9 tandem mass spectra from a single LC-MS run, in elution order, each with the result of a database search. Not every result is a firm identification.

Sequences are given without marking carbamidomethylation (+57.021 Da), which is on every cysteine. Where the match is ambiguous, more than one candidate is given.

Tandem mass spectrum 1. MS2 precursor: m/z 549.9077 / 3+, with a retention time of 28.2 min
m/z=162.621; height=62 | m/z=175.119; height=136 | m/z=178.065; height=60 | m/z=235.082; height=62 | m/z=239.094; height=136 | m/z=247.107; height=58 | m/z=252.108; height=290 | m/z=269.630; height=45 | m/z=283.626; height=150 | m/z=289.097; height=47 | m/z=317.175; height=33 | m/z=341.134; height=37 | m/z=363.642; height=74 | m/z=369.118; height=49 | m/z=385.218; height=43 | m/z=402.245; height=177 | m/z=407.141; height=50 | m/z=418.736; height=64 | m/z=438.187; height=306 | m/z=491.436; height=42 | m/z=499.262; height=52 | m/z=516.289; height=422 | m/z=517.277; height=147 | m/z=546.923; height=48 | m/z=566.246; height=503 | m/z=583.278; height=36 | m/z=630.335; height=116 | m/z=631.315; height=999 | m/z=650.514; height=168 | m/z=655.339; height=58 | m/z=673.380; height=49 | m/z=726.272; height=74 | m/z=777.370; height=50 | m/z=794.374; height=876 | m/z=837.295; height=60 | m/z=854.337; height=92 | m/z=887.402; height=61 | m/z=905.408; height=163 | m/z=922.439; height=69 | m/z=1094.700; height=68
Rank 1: NHWQCQYN(deam)NNIR
Assignment confidence: 85%
Runners-up: NHWQCQYNN(deam)NIR, 10%
Formula: C69H98N24O22S | Calculated monoisotopic mass: 1646.7008 Da | Cleavages seen: 9 of 11 | Measured neutral mass: 1646.701 Da
Annotation under the best match:
m/z=162.621; height=62; ann=? | m/z=175.119; height=136; ann=y1 | m/z=178.065; height=60; ann=? | m/z=235.082; height=62; ann=b2-NH3 | m/z=239.094; height=136; ann=? | m/z=247.107; height=58; ann=? | m/z=252.108; height=290; ann=b2 | m/z=269.630; height=45; ann=? | m/z=283.626; height=150; ann=b4++ | m/z=289.097; height=47; ann=internal QC | m/z=317.175; height=33; ann=? | m/z=341.134; height=37; ann=? | m/z=363.642; height=74; ann=b5++ | m/z=369.118; height=49; ann=? | m/z=385.218; height=43; ann=y3-NH3 | m/z=402.245; height=177; ann=y3 | m/z=407.141; height=50; ann=? | m/z=418.736; height=64; ann=? | m/z=438.187; height=306; ann=b3 | m/z=491.436; height=42; ann=? | m/z=499.262; height=52; ann=y4-NH3 | m/z=516.289; height=422; ann=y4 | m/z=517.277; height=147; ann=? | m/z=546.923; height=48; ann=? | m/z=566.246; height=503; ann=b4 | m/z=583.278; height=36; ann=? | m/z=630.335; height=116; ann=? | m/z=631.315; height=999; ann=y5 | m/z=650.514; height=168; ann=? | m/z=655.339; height=58; ann=? | m/z=673.380; height=49; ann=? | m/z=726.272; height=74; ann=b5 | m/z=777.370; height=50; ann=? | m/z=794.374; height=876; ann=y6 | m/z=837.295; height=60; ann=? | m/z=854.337; height=92; ann=b6 | m/z=887.402; height=61; ann=? | m/z=905.408; height=163; ann=y7-NH3 | m/z=922.439; height=69; ann=y7 | m/z=1094.700; height=68; ann=?

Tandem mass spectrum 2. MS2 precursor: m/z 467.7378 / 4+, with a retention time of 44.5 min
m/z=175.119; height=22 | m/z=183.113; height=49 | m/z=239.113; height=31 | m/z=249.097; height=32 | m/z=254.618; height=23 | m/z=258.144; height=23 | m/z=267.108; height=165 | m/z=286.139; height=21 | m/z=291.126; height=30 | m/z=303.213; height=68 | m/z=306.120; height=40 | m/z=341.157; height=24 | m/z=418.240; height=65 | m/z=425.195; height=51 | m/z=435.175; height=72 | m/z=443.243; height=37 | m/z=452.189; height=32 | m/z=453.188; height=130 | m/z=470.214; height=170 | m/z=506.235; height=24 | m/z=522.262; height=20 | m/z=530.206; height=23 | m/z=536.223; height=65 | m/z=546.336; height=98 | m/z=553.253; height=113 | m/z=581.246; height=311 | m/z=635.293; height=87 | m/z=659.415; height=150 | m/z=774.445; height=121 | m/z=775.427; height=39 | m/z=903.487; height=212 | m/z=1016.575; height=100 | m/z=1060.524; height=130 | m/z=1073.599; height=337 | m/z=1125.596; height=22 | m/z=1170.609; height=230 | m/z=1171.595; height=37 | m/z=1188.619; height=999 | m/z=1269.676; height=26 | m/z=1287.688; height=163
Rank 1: HEWQVN(deam)GLEDIKDRK
Assignment confidence: 40%
Runners-up: another sequence or form, 60%
Measured neutral mass: 1866.922 Da
Annotation:
m/z=175.119; height=22; ann=? | m/z=183.113; height=49; ann=? | m/z=239.113; height=31; ann=a2 | m/z=249.097; height=32; ann=b2-H2O | m/z=254.618; height=23; ann=? | m/z=258.144; height=23; ann=? | m/z=267.108; height=165; ann=b2 | m/z=286.139; height=21; ann=internal N(deam)GL | m/z=291.126; height=30; ann=b4++ | m/z=303.213; height=68; ann=y2 | m/z=306.120; height=40; ann=? | m/z=341.157; height=24; ann=? | m/z=418.240; height=65; ann=y3 | m/z=425.195; height=51; ann=a3 | m/z=435.175; height=72; ann=b3-H2O | m/z=443.243; height=37; ann=y7-H2O++ | m/z=452.189; height=32; ann=? | m/z=453.188; height=130; ann=b3 | m/z=470.214; height=170; ann=? | m/z=506.235; height=24; ann=? | m/z=522.262; height=20; ann=? | m/z=530.206; height=23; ann=? | m/z=536.223; height=65; ann=? | m/z=546.336; height=98; ann=y4 | m/z=553.253; height=113; ann=a4 | m/z=581.246; height=311; ann=b4 | m/z=635.293; height=87; ann=? | m/z=659.415; height=150; ann=y5 | m/z=774.445; height=121; ann=y6 | m/z=775.427; height=39; ann=? | m/z=903.487; height=212; ann=y7 | m/z=1016.575; height=100; ann=y8 | m/z=1060.524; height=130; ann=? | m/z=1073.599; height=337; ann=y9 | m/z=1125.596; height=22; ann=? | m/z=1170.609; height=230; ann=y10-H2O | m/z=1171.595; height=37; ann=y10-NH3 | m/z=1188.619; height=999; ann=y10 | m/z=1269.676; height=26; ann=y11-H2O | m/z=1287.688; height=163; ann=y11

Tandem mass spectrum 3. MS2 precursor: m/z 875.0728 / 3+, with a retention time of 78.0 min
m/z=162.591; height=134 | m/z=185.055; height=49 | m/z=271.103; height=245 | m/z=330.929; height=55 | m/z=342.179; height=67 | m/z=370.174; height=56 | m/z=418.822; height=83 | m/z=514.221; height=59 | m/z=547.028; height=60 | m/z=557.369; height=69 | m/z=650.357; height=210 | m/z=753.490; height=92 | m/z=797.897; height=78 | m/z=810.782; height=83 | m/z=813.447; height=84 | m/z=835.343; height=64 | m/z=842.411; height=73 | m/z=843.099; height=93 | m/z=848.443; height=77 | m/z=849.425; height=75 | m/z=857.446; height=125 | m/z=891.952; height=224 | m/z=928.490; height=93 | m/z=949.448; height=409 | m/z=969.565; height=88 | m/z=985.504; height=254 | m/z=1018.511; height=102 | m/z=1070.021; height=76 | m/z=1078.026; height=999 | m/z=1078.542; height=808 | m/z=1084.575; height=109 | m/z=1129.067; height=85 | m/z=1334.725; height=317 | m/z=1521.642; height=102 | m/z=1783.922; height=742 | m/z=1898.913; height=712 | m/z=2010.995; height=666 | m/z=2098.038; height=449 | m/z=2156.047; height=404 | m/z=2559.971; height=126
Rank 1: SNS(ph)VGSLDSTMEGSIISSPRPHQR picked at isotope +1
Assignment confidence: 60%
Runners-up: S(ph)NSVGSLDSTMEGSIISSPRPHQR picked at isotope +1, 25%
Measured neutral mass: 2622.197 Da (M+1 peak)
Annotation under the best match:
m/z=162.591; height=134; ann=? | m/z=185.055; height=49; ann=b2-NH3 | m/z=271.103; height=245; ann=b3-H3PO4 | m/z=330.929; height=55; ann=? | m/z=342.179; height=67; ann=? | m/z=370.174; height=56; ann=b4-H3PO4 | m/z=418.822; height=83; ann=? | m/z=514.221; height=59; ann=b6-H3PO4 | m/z=547.028; height=60; ann=? | m/z=557.369; height=69; ann=? | m/z=650.357; height=210; ann=? | m/z=753.490; height=92; ann=? | m/z=797.897; height=78; ann=y14++ | m/z=810.782; height=83; ann=? | m/z=813.447; height=84; ann=? | m/z=835.343; height=64; ann=? | m/z=842.411; height=73; ann=? | m/z=843.099; height=93; ann=? | m/z=848.443; height=77; ann=y15++ | m/z=849.425; height=75; ann=? | m/z=857.446; height=125; ann=? | m/z=891.952; height=224; ann=y16++ | m/z=928.490; height=93; ann=? | m/z=949.448; height=409; ann=y17++ | m/z=969.565; height=88; ann=? | m/z=985.504; height=254; ann=? | m/z=1018.511; height=102; ann=? | m/z=1070.021; height=76; ann=? | m/z=1078.026; height=999; ann=y20++ | m/z=1078.542; height=808; ann=? | m/z=1084.575; height=109; ann=? | m/z=1129.067; height=85; ann=? | m/z=1334.725; height=317; ann=y12 | m/z=1521.642; height=102; ann=? | m/z=1783.922; height=742; ann=? | m/z=1898.913; height=712; ann=? | m/z=2010.995; height=666; ann=y18 | m/z=2098.038; height=449; ann=y19 | m/z=2156.047; height=404; ann=? | m/z=2559.971; height=126; ann=?

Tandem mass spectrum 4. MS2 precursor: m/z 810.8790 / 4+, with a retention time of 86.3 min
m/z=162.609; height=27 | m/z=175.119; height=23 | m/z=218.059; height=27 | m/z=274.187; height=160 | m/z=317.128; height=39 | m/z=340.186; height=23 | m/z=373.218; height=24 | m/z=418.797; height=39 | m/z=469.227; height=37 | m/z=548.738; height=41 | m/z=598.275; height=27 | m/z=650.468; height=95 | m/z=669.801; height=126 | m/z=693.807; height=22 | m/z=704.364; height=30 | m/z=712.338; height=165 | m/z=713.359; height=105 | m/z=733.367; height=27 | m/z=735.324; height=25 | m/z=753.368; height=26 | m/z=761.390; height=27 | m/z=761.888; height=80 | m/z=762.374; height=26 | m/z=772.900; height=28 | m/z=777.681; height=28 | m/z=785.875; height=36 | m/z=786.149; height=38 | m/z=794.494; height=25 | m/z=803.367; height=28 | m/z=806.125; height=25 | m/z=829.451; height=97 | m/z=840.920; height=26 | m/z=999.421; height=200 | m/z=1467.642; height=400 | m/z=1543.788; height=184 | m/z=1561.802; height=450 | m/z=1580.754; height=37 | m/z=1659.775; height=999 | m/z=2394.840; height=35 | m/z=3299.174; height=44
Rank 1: CGVSSLHEEPLEEIPSALAHSS(ph)PSKQDVR picked at isotope +1
Assignment confidence: 60%
Runners-up: CGVSSLHEEPLEEIPSALAHS(ph)SPSKQDVR picked at isotope +1, 15%; CGVSSLHEEPLEEIPS(ph)ALAHSSPSKQDVR picked at isotope +1, 15%
Measured neutral mass: 3239.487 Da (M+1 peak)
Annotation under the best match:
m/z=162.609; height=27; ann=? | m/z=175.119; height=23; ann=y1 | m/z=218.059; height=27; ann=b2 | m/z=274.187; height=160; ann=y2 | m/z=317.128; height=39; ann=b3 | m/z=340.186; height=23; ann=internal EPL | m/z=373.218; height=24; ann=? | m/z=418.797; height=39; ann=? | m/z=469.227; height=37; ann=internal EEPL | m/z=548.738; height=41; ann=b10++ | m/z=598.275; height=27; ann=? | m/z=650.468; height=95; ann=? | m/z=669.801; height=126; ann=b12++ | m/z=693.807; height=22; ann=? | m/z=704.364; height=30; ann=? | m/z=712.338; height=165; ann=? | m/z=713.359; height=105; ann=? | m/z=733.367; height=27; ann=? | m/z=735.324; height=25; ann=? | m/z=753.368; height=26; ann=? | m/z=761.390; height=27; ann=? | m/z=761.888; height=80; ann=? | m/z=762.374; height=26; ann=? | m/z=772.900; height=28; ann=? | m/z=777.681; height=28; ann=? | m/z=785.875; height=36; ann=? | m/z=786.149; height=38; ann=? | m/z=794.494; height=25; ann=? | m/z=803.367; height=28; ann=? | m/z=806.125; height=25; ann=precursor-H2O++++ | m/z=829.451; height=97; ann=y7 | m/z=840.920; height=26; ann=? | m/z=999.421; height=200; ann=b9 | m/z=1467.642; height=400; ann=b13 | m/z=1543.788; height=184; ann=? | m/z=1561.802; height=450; ann=y15-H3PO4 | m/z=1580.754; height=37; ann=? | m/z=1659.775; height=999; ann=y15 | m/z=2394.840; height=35; ann=? | m/z=3299.174; height=44; ann=?

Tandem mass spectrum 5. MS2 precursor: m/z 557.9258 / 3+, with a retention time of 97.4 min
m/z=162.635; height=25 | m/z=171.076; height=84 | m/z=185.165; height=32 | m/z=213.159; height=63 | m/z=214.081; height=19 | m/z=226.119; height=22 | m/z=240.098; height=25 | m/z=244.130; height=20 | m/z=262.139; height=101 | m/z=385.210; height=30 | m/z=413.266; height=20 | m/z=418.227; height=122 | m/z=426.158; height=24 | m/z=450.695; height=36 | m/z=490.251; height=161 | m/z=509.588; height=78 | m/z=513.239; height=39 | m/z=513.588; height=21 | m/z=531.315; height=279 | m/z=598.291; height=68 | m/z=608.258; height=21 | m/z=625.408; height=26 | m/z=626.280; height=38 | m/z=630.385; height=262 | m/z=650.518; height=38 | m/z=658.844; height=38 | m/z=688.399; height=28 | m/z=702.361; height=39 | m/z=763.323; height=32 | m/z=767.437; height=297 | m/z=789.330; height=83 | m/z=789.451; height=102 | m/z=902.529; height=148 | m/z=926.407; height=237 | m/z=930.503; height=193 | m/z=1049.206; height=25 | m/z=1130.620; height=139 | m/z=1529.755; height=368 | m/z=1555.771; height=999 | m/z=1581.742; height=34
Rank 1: S(ph)TSGESLYHVLGVDK
Assignment confidence: 55%
Runners-up: ST(ph)SGESLYHVLGVDK, 45%
Measured neutral mass: 1670.756 Da
Annotation under the best match:
m/z=162.635; height=25; ann=? | m/z=171.076; height=84; ann=b2-H3PO4 | m/z=185.165; height=32; ann=? | m/z=213.159; height=63; ann=? | m/z=214.081; height=19; ann=? | m/z=226.119; height=22; ann=? | m/z=240.098; height=25; ann=? | m/z=244.130; height=20; ann=y2-H2O | m/z=262.139; height=101; ann=y2 | m/z=385.210; height=30; ann=internal LGVD | m/z=413.266; height=20; ann=? | m/z=418.227; height=122; ann=y4 | m/z=426.158; height=24; ann=? | m/z=450.695; height=36; ann=? | m/z=490.251; height=161; ann=? | m/z=509.588; height=78; ann=? | m/z=513.239; height=39; ann=? | m/z=513.588; height=21; ann=? | m/z=531.315; height=279; ann=y5 | m/z=598.291; height=68; ann=? | m/z=608.258; height=21; ann=? | m/z=625.408; height=26; ann=? | m/z=626.280; height=38; ann=? | m/z=630.385; height=262; ann=y6 | m/z=650.518; height=38; ann=? | m/z=658.844; height=38; ann=y12++ | m/z=688.399; height=28; ann=? | m/z=702.361; height=39; ann=y13++ | m/z=763.323; height=32; ann=b14++ | m/z=767.437; height=297; ann=y7 | m/z=789.330; height=83; ann=? | m/z=789.451; height=102; ann=? | m/z=902.529; height=148; ann=? | m/z=926.407; height=237; ann=? | m/z=930.503; height=193; ann=y8 | m/z=1049.206; height=25; ann=? | m/z=1130.620; height=139; ann=y10 | m/z=1529.755; height=368; ann=? | m/z=1555.771; height=999; ann=? | m/z=1581.742; height=34; ann=?

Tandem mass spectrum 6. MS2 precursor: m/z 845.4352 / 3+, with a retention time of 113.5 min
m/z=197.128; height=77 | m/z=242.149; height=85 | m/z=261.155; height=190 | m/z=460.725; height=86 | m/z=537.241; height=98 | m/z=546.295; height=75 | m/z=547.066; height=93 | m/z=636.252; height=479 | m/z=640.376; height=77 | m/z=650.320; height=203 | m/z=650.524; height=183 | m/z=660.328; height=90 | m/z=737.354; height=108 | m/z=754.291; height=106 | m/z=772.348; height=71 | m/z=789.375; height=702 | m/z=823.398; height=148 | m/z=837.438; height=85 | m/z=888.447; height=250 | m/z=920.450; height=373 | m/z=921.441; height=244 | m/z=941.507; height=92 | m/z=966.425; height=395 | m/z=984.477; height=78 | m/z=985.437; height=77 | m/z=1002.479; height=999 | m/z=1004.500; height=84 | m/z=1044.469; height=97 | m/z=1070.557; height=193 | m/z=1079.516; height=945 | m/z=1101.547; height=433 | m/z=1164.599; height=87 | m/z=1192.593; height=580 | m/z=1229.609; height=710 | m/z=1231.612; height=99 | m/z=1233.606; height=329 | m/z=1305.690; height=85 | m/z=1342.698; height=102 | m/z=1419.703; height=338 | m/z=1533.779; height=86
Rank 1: GHLDNISNN(deam)LLIGAVNVENDAVNK
Assignment confidence: 65%
Runners-up: GHLDNISN(deam)NLLIGAVNVENDAVNK, 35%
Measured neutral mass: 2533.284 Da
Annotation under the best match:
m/z=197.128; height=77; ann=? | m/z=242.149; height=85; ann=internal IGA | m/z=261.155; height=190; ann=y2 | m/z=460.725; height=86; ann=? | m/z=537.241; height=98; ann=b5 | m/z=546.295; height=75; ann=y5 | m/z=547.066; height=93; ann=? | m/z=636.252; height=479; ann=? | m/z=640.376; height=77; ann=? | m/z=650.320; height=203; ann=b6 | m/z=650.524; height=183; ann=? | m/z=660.328; height=90; ann=y6 | m/z=737.354; height=108; ann=b7 | m/z=754.291; height=106; ann=? | m/z=772.348; height=71; ann=y7-NH3 | m/z=789.375; height=702; ann=y7 | m/z=823.398; height=148; ann=? | m/z=837.438; height=85; ann=? | m/z=888.447; height=250; ann=y8 | m/z=920.450; height=373; ann=? | m/z=921.441; height=244; ann=? | m/z=941.507; height=92; ann=? | m/z=966.425; height=395; ann=b9 | m/z=984.477; height=78; ann=y9-H2O | m/z=985.437; height=77; ann=? | m/z=1002.479; height=999; ann=y9 | m/z=1004.500; height=84; ann=? | m/z=1044.469; height=97; ann=? | m/z=1070.557; height=193; ann=? | m/z=1079.516; height=945; ann=b10 | m/z=1101.547; height=433; ann=y10 | m/z=1164.599; height=87; ann=a11 | m/z=1192.593; height=580; ann=b11 | m/z=1229.609; height=710; ann=y12 | m/z=1231.612; height=99; ann=? | m/z=1233.606; height=329; ann=? | m/z=1305.690; height=85; ann=b12 | m/z=1342.698; height=102; ann=y13 | m/z=1419.703; height=338; ann=? | m/z=1533.779; height=86; ann=?

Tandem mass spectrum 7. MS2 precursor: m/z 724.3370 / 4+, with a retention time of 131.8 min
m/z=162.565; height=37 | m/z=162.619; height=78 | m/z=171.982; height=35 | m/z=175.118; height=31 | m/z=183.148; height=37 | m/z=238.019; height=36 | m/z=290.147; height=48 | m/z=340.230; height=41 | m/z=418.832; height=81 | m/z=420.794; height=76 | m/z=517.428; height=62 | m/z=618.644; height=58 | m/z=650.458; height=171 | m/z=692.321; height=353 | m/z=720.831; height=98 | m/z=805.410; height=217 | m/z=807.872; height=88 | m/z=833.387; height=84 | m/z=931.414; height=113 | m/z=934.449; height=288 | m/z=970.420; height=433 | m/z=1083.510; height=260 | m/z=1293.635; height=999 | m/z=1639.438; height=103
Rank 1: DGKDYIIEVMDSSM(ox)PLIGEHVEEDR picked at isotope +1
Assignment confidence: 85%
Runners-up: another sequence or form, 15%
Formula: C122H193N31O46S2 | Calculated monoisotopic mass: 2892.3157 Da | Cleavages seen: 10 of 24 | Measured neutral mass: 2893.319 Da (M+1 peak)
Annotation:
m/z=162.565; height=37; ann=? | m/z=162.619; height=78; ann=? | m/z=171.982; height=35; ann=? | m/z=175.118; height=31; ann=y1 | m/z=183.148; height=37; ann=? | m/z=238.019; height=36; ann=? | m/z=290.147; height=48; ann=y2 | m/z=340.230; height=41; ann=? | m/z=418.832; height=81; ann=? | m/z=420.794; height=76; ann=? | m/z=517.428; height=62; ann=? | m/z=618.644; height=58; ann=? | m/z=650.458; height=171; ann=? | m/z=692.321; height=353; ann=b6 | m/z=720.831; height=98; ann=y12++ | m/z=805.410; height=217; ann=b7 | m/z=807.872; height=88; ann=y14++ | m/z=833.387; height=84; ann=? | m/z=931.414; height=113; ann=? | m/z=934.449; height=288; ann=b8 | m/z=970.420; height=433; ann=y8 | m/z=1083.510; height=260; ann=y9 | m/z=1293.635; height=999; ann=y11 | m/z=1639.438; height=103; ann=?

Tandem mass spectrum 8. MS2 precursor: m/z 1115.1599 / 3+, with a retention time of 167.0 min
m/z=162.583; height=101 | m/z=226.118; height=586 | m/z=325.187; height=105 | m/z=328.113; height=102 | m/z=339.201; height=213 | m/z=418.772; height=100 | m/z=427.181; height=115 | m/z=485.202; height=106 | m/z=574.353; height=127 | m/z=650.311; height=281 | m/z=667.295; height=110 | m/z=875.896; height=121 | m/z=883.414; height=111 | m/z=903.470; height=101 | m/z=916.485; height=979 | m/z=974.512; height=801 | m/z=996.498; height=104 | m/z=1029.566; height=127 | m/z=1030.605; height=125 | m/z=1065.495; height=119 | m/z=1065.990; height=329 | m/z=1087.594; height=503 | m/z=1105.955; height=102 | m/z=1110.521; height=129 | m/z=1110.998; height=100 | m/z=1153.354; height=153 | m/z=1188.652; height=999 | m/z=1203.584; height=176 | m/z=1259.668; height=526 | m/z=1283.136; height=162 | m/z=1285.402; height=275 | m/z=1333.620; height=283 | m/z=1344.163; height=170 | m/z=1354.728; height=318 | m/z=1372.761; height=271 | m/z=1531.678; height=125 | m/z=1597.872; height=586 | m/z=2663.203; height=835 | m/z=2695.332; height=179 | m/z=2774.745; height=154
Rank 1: HSHMS(ph)S(ph)SGSINMLESPQLATLADDVTAALAK picked at isotope +1
Assignment confidence: 10%
Runners-up: HS(ph)HMS(ph)SSGSINMLESPQLATLADDVTAALAK picked at isotope +1, 10%; HSHMS(ph)SS(ph)GSINMLESPQLATLADDVTAALAK picked at isotope +1, 10%; HS(ph)HMSS(ph)SGSINMLESPQLATLADDVTAALAK picked at isotope +1, 10%; another sequence or form, 60%
Measured neutral mass: 3342.458 Da (M+1 peak)
Annotation under the best match:
m/z=162.583; height=101; ann=? | m/z=226.118; height=586; ann=internal PQ | m/z=325.187; height=105; ann=? | m/z=328.113; height=102; ann=? | m/z=339.201; height=213; ann=internal PQL | m/z=418.772; height=100; ann=? | m/z=427.181; height=115; ann=? | m/z=485.202; height=106; ann=? | m/z=574.353; height=127; ann=y6 | m/z=650.311; height=281; ann=? | m/z=667.295; height=110; ann=? | m/z=875.896; height=121; ann=? | m/z=883.414; height=111; ann=? | m/z=903.470; height=101; ann=y9 | m/z=916.485; height=979; ann=? | m/z=974.512; height=801; ann=y10 | m/z=996.498; height=104; ann=? | m/z=1029.566; height=127; ann=? | m/z=1030.605; height=125; ann=? | m/z=1065.495; height=119; ann=? | m/z=1065.990; height=329; ann=? | m/z=1087.594; height=503; ann=y11 | m/z=1105.955; height=102; ann=? | m/z=1110.521; height=129; ann=? | m/z=1110.998; height=100; ann=? | m/z=1153.354; height=153; ann=b10-H2O | m/z=1188.652; height=999; ann=y12 | m/z=1203.584; height=176; ann=? | m/z=1259.668; height=526; ann=y13 | m/z=1283.136; height=162; ann=? | m/z=1285.402; height=275; ann=b11 | m/z=1333.620; height=283; ann=y26-NH3++ | m/z=1344.163; height=170; ann=? | m/z=1354.728; height=318; ann=? | m/z=1372.761; height=271; ann=y14 | m/z=1531.678; height=125; ann=? | m/z=1597.872; height=586; ann=y16 | m/z=2663.203; height=835; ann=? | m/z=2695.332; height=179; ann=? | m/z=2774.745; height=154; ann=?

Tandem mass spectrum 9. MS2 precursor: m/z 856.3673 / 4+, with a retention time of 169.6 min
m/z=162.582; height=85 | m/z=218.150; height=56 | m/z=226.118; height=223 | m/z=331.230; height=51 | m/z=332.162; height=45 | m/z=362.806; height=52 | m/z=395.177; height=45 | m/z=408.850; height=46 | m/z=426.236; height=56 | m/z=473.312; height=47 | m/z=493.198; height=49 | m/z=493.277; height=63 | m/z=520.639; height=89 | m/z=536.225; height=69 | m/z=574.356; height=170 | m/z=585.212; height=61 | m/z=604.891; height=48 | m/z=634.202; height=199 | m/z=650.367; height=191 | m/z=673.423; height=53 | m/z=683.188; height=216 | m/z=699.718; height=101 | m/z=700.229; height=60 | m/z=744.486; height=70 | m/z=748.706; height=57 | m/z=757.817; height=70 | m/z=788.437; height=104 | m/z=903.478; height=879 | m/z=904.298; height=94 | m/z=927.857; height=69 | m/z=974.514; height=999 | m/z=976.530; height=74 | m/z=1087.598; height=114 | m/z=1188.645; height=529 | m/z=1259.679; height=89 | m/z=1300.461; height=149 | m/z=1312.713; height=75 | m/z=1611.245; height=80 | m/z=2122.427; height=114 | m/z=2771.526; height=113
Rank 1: HSHMS(ph)S(ph)SGS(ph)INMLESPQLATLADDVTAALAK
Assignment confidence: 25%
Runners-up: HSHMS(ph)SS(ph)GS(ph)INMLESPQLATLADDVTAALAK, 20%; HSHMSS(ph)S(ph)GS(ph)INMLESPQLATLADDVTAALAK, 20%; HSHMS(ph)S(ph)S(ph)GSINMLESPQLATLADDVTAALAK, 20%; another sequence or form, 15%
Measured neutral mass: 3421.440 Da
Annotation under the best match:
m/z=162.582; height=85; ann=? | m/z=218.150; height=56; ann=y2 | m/z=226.118; height=223; ann=internal PQ | m/z=331.230; height=51; ann=y3 | m/z=332.162; height=45; ann=? | m/z=362.806; height=52; ann=? | m/z=395.177; height=45; ann=? | m/z=408.850; height=46; ann=? | m/z=426.236; height=56; ann=internal SPQL | m/z=473.312; height=47; ann=y5 | m/z=493.198; height=49; ann=b4 | m/z=493.277; height=63; ann=? | m/z=520.639; height=89; ann=b9-H3PO4++ | m/z=536.225; height=69; ann=? | m/z=574.356; height=170; ann=y6 | m/z=585.212; height=61; ann=? | m/z=604.891; height=48; ann=? | m/z=634.202; height=199; ann=b11-H3PO4++ | m/z=650.367; height=191; ann=? | m/z=673.423; height=53; ann=y7 | m/z=683.188; height=216; ann=b11++ | m/z=699.718; height=101; ann=b12-H3PO4++ | m/z=700.229; height=60; ann=? | m/z=744.486; height=70; ann=? | m/z=748.706; height=57; ann=b12++ | m/z=757.817; height=70; ann=? | m/z=788.437; height=104; ann=? | m/z=903.478; height=879; ann=y9 | m/z=904.298; height=94; ann=? | m/z=927.857; height=69; ann=? | m/z=974.514; height=999; ann=y10 | m/z=976.530; height=74; ann=? | m/z=1087.598; height=114; ann=y11 | m/z=1188.645; height=529; ann=y12 | m/z=1259.679; height=89; ann=y13 | m/z=1300.461; height=149; ann=? | m/z=1312.713; height=75; ann=? | m/z=1611.245; height=80; ann=? | m/z=2122.427; height=114; ann=? | m/z=2771.526; height=113; ann=?

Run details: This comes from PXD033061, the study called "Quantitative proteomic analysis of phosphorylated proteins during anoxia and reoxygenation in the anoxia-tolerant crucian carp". The sample analysed here came from Carassius carassius. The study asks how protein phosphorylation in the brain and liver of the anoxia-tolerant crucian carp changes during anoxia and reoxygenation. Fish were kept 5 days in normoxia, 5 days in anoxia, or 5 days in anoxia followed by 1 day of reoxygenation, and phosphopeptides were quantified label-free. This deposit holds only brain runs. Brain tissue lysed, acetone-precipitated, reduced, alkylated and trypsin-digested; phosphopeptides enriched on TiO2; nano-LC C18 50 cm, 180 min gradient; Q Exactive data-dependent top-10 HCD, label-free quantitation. Sample details: material: brain; extract: phosphopeptides (TiO2 enrichment). The proteins were cleaved with trypsin. Mass spectrometer used: Q Exactive.